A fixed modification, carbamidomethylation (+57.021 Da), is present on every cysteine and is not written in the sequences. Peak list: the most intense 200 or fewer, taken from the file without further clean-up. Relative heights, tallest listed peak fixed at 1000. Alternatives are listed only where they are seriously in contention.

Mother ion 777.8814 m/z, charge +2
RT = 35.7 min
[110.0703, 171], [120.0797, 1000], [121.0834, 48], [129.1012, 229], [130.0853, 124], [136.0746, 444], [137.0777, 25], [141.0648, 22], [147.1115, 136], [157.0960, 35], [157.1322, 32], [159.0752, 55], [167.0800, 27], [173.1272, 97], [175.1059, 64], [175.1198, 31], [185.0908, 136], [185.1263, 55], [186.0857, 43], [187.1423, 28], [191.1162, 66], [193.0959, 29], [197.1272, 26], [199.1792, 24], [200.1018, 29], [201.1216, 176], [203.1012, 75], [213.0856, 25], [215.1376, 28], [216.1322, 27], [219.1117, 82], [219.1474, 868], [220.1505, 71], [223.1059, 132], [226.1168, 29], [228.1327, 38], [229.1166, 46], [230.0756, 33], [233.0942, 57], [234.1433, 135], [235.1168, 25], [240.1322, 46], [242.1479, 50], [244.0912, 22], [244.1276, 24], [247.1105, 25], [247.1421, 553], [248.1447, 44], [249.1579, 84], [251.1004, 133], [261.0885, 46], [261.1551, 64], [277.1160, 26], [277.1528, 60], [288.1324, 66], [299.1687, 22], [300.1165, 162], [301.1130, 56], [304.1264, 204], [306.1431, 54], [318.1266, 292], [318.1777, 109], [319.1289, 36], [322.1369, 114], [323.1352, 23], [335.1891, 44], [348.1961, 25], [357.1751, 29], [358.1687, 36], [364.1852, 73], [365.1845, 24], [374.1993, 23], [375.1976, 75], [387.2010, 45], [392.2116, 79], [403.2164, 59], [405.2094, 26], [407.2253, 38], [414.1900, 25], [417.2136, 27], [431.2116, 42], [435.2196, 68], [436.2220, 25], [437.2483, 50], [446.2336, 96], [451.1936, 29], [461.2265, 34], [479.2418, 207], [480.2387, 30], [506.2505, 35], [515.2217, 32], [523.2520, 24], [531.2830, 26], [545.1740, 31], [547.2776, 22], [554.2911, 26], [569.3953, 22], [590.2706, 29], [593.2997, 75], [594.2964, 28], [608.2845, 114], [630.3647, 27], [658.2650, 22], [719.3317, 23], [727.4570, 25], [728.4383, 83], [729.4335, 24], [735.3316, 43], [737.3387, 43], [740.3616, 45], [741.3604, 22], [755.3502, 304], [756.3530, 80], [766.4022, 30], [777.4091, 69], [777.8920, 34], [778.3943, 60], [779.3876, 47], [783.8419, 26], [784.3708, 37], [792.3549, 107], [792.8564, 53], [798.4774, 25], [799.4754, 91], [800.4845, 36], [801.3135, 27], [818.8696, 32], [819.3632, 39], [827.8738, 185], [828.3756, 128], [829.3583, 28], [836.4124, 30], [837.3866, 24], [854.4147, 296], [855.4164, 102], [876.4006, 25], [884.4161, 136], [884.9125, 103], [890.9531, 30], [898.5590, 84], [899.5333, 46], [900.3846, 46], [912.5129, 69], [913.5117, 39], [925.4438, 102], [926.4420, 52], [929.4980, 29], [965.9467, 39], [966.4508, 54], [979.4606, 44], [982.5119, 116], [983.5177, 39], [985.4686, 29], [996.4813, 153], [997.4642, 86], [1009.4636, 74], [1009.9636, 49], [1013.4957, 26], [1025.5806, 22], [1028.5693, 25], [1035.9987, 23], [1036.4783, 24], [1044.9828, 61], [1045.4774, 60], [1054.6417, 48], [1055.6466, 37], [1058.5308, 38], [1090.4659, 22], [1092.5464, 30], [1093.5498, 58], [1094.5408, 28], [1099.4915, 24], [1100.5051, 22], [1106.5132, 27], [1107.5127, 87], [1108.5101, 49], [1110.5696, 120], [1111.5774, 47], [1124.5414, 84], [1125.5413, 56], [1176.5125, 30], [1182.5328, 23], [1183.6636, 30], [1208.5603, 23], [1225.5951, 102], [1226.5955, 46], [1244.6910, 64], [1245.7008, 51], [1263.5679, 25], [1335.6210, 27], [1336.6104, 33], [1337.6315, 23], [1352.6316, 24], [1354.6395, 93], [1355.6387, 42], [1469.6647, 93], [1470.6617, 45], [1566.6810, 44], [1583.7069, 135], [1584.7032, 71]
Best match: TTDIQAANFFANNK - 0.99
Precursor error: +0.5 ppm
Share of listed intensity explained: 27%
Backbone bonds with an ion: 12 of 13
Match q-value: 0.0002
Precursor neutral mass: 1553.748 Da
Order not shown by the fragments: none
Ion assignments:
- 120.08: Imm-F
- 854.41: y7
- 318.13: b3
- 129.10: y1-18
- 300.12: b3-18
- 996.48: y9
- 185.09: b2-18
- 147.11: y1
- 130.09: y1-17
- 855.42: y7+i
- 925.44: y8
- 446.23: y4
- 1107.51: y10-17
- 1124.54: y10
- 593.30: y5
- 203.10: b2
- 375.20: y3
- 175.11: a2
- 261.16: y2
- 403.22: a4
- 1125.54: y10+i
- 926.44: y8+i
- 1108.51: y10-17+i
- 121.08: Imm-F+i
- 740.36: y6
- 979.46: y9-17
- 431.21: b4
- 319.13: b3+i
- 358.17: y3-17
- 357.18: int DIQ
- 1335.62: y12-17
- 837.39: y7-17
- 244.13: y2-17
- 741.36: y6+i
Probable second peptide in the scan: AAVEEGVVAGGGVALVR (2+), giving y1 175.12, b3 242.15, y8 728.44, y9 799.48, y13 1183.66

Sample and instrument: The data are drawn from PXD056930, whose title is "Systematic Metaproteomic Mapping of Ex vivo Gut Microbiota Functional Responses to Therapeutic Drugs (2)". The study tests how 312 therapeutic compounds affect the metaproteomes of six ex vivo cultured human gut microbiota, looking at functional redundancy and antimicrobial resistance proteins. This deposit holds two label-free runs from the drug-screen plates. Ex vivo fecal microbiota cultured with drugs; proteins trypsin-digested; label-free nanoLC-MS/MS on C18 tip column, 1 h gradient, Orbitrap Exploris 480, DDA top-15 HCD. Experimental condition: organism: human gut metagenome; material: feces (ex vivo cultured gut microbiota). The proteins underwent trypsin digestion. Instrument = Orbitrap Exploris 480; fragmentation = HCD.